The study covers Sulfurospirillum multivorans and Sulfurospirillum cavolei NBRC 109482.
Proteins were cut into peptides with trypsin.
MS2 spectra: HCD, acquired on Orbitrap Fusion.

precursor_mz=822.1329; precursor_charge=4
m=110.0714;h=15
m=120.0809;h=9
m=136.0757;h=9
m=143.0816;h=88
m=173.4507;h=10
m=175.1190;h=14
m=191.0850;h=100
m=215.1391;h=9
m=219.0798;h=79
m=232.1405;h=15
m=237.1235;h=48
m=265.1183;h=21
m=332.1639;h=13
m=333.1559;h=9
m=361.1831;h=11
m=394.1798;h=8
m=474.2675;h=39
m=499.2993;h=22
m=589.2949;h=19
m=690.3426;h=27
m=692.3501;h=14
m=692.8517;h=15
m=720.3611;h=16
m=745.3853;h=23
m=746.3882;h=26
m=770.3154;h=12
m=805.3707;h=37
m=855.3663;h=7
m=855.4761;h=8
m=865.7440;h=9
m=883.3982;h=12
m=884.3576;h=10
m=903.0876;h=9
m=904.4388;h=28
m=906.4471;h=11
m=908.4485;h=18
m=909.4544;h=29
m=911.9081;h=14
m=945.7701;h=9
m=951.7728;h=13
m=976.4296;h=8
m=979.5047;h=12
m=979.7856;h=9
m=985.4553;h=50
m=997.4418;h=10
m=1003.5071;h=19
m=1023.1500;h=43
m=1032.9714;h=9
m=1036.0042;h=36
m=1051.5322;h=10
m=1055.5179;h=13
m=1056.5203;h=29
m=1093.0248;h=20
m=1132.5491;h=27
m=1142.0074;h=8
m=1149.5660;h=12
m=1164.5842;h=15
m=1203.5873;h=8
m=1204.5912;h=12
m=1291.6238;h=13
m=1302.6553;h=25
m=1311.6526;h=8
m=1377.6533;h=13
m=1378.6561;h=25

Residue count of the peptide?
It contains 28 residues.

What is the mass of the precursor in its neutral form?
Neutral mass: 3284.502 Da; formula: (m/z − 1.00728) × 4.

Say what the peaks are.
175.1190 = y1, 361.1831 = y3, 474.2675 = y4, 589.2949 = y5, 690.3426 = y6, 805.3707 = y7, 904.4388 = y8, 1003.5071 = y9, 1132.5491 = y10, 1302.6553 = y12, 720.3611 = y13^2, 1036.0042 = y18^2, 1093.0248 = y19^2, 1149.5660 = y20^2, 865.7440 = y22^3, 951.7728 = y24^3, 985.4553 = y25^3, 1023.1500 = y26^3, 219.0798 = b2, 332.1639 = b3, 1142.0074 = b19^2, 394.1798 = y7-H2O^2, 191.0850 = a2, 215.1391 = int LT, 110.0714 = immonium H, 136.0757 = immonium Y

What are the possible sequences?
SMLTEEC(cam)HLNPYLEEHGIEVVDTDLGER, probability 99%
Probably mixed in: GFQFGGAGYM(ox)IPNIR (2+, m/z 822.40): 333.1559 = b3, 499.2993 = y4, 979.5047 = y8, 1164.5842 = y11, 1311.6526 = y12